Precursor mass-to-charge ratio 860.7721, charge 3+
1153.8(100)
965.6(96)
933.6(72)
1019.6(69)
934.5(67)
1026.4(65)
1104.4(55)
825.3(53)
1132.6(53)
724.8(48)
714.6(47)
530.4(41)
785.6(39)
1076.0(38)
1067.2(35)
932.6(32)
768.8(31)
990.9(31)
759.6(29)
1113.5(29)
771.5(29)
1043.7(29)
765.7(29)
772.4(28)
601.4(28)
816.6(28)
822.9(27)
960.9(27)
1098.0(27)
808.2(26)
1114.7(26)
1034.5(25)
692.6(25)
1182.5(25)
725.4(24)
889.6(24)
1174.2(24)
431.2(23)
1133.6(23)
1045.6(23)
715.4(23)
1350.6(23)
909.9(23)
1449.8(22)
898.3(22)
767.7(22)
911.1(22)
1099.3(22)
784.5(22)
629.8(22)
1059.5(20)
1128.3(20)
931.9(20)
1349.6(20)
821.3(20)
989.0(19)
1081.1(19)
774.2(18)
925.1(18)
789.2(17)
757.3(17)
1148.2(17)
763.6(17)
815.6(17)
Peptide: GGEGPGGSTAYVVC[Carbamidomethyl]GVISFALAVGVGAK (90%)
PTMs: carbamidomethylation on C14
Elemental formula: C114H182N30O36S
Calculated mass: 2579.3054 Da
Intensity explained: 43%
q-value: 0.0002
Order not fixed by the main ion series: G1-A10, Y11-G15, V16-I17, A27-K28
Interpreted peaks:
431.2,y5
530.4,y6
601.4,y7
714.6,y8
724.8,b16++ or y15++
765.7,y16-H2O++
771.5,b10
785.6,y9
825.3,b18++
889.6,b19-H2O++
925.1,b20-H2O++
932.6,y10
990.9,b21++
1019.6,y11
1026.4,b22++
1076.0,b23++
1104.4,b24++
1132.6,b13 or y12
1153.8,b25++
1182.5,b26++
1349.6,b15

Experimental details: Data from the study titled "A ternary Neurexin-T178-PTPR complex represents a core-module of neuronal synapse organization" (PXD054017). The study's record names Mus musculus and Rattus norvegicus. Experimental condition: material: brain membrane fraction; treatment: affinity purification with anti-NRX1-3; method: Orbitrap Elite, CID top10. Digest: trypsin. Ion dissociation was performed by CID. Fragment masses are of low resolution, good to about 0.5 m/z.